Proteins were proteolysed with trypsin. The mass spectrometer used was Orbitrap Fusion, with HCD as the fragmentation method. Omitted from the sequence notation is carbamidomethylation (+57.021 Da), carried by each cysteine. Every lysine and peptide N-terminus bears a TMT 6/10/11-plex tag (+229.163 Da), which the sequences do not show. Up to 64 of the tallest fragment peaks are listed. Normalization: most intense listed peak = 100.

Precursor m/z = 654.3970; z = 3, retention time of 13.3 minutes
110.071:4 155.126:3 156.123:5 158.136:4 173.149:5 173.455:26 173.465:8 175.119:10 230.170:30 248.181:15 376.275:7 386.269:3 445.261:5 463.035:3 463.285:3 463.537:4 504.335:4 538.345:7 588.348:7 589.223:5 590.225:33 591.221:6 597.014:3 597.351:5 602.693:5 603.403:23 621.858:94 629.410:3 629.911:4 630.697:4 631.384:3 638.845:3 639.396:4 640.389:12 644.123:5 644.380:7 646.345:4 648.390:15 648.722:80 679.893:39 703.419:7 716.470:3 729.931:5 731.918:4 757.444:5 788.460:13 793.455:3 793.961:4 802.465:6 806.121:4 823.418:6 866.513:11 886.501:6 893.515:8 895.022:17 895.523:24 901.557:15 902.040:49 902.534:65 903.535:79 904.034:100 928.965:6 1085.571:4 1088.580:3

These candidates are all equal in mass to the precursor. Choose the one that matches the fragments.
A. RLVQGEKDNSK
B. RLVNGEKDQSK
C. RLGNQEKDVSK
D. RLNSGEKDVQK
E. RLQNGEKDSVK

D
Per candidate, the matched b and y ions number 5 for A, 5 for B, 6 for C, 12 for D and 5 for E.

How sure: almost certain, 99%
Fragment matches:
prec-NH3^3 648.722
b8^2 679.893
intact tag 230.170
y3 603.403
prec-H2O^3 648.390
y10^2 788.460
y1 376.275
y5^2 538.345
b6 886.501
b5 757.444
b10^2 M+1 793.961
y2 504.335
y9^2 731.918
b1 386.269
y7^2 631.384
b10^2 793.455